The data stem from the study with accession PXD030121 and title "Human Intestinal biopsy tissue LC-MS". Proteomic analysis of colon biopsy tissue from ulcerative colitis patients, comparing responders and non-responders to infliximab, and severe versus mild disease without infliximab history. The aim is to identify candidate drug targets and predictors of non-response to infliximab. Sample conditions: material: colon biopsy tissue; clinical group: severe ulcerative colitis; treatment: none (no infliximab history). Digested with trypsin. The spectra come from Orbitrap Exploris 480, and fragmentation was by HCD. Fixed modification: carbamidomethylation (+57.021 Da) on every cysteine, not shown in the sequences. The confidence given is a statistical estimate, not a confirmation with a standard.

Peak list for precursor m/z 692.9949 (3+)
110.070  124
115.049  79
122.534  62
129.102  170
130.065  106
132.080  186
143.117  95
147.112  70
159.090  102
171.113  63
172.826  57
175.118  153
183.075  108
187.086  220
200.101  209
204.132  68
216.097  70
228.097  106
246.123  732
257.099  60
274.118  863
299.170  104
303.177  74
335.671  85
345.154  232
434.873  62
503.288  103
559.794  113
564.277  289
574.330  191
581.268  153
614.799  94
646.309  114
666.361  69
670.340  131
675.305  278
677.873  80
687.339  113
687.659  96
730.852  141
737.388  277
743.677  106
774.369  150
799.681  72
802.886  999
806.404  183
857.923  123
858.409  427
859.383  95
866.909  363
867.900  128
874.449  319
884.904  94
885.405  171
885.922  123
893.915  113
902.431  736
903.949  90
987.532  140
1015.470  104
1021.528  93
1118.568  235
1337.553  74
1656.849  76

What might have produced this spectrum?
SWAQGSSEQELHYASLQR
Match confidence: 0.99
Lower-ranked matches: none

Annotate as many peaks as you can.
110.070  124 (H immonium)
115.049  79 (none)
122.534  62 (none)
129.102  170 (none)
130.065  106 (none)
132.080  186 (none)
143.117  95 (none)
147.112  70 (none)
159.090  102 (W immonium)
171.113  63 (none)
172.826  57 (none)
175.118  153 (y1)
183.075  108 (none)
187.086  220 (none)
200.101  209 (internal AQ)
204.132  68 (none)
216.097  70 (none)
228.097  106 (none)
246.123  732 (a2)
257.099  60 (none)
274.118  863 (b2)
299.170  104 (none)
303.177  74 (y2)
335.671  85 (none)
345.154  232 (b3)
434.873  62 (none)
503.288  103 (y4)
559.794  113 (none)
564.277  289 (none)
574.330  191 (y5)
581.268  153 (none)
614.799  94 (none)
646.309  114 (none)
666.361  69 (none)
670.340  131 (none)
675.305  278 (none)
677.873  80 (none)
687.339  113 (y11^2)
687.659  96 (none)
730.852  141 (y12^2)
737.388  277 (y6)
743.677  106 (none)
774.369  150 (y13^2)
799.681  72 (none)
802.886  999 (y14^2)
806.404  183 (none)
857.923  123 (none)
858.409  427 (y15-NH3^2)
859.383  95 (none)
866.909  363 (y15^2)
867.900  128 (none)
874.449  319 (y7)
884.904  94 (none)
885.405  171 (none)
885.922  123 (none)
893.915  113 (y16-NH3^2)
902.431  736 (y16^2)
903.949  90 (none)
987.532  140 (y8)
1015.470  104 (none)
1021.528  93 (none)
1118.568  235 (none)
1337.553  74 (none)
1656.849  76 (none)

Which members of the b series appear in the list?
b2 and b3.